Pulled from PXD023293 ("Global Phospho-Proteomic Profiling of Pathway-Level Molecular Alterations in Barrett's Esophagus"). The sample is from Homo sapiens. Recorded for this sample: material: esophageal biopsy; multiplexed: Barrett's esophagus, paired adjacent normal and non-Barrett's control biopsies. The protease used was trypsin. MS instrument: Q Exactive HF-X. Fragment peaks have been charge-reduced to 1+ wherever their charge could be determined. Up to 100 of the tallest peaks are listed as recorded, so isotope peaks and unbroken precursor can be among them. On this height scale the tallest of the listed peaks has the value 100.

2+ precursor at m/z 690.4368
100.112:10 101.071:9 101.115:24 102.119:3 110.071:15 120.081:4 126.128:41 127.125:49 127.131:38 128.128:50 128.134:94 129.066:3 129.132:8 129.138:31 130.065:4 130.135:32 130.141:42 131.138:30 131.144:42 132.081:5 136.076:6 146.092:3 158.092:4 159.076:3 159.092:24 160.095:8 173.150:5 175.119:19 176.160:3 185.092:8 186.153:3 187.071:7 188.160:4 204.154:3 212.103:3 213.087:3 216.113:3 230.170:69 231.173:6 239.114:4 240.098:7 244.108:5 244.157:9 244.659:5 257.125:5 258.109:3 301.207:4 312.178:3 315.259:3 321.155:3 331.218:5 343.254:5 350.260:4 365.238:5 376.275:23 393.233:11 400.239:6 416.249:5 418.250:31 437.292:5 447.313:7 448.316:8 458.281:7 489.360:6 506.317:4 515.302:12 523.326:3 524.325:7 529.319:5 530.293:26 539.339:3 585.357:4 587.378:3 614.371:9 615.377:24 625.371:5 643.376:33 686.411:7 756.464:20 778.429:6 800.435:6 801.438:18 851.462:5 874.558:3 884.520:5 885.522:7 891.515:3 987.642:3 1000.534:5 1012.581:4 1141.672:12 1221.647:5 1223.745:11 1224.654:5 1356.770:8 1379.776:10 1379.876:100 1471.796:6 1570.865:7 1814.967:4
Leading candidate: (+229.16)-YLGSQILK(+229.16)
Confidence: 75%
Other contenders: (+229.16)-YLGSQLLK(+229.16), probability 15%
Peaks accounted for (top candidate): immonium Q = 101.071, reporter = 126.128, reporter = 127.125, reporter = 127.131, reporter = 128.128, reporter = 128.134, reporter = 129.132, reporter = 129.138, reporter = 130.135, reporter = 130.141, reporter = 131.138, reporter = 131.144, immonium Y = 136.076, tag ion = 230.170, tag ion 13C = 231.173, a1 = 365.238, y1 = 376.275, b1 = 393.233, y2 = 489.360, b2 = 506.317, b5 = 778.429, y6 = 874.558, b6 = 891.515, y7 = 987.642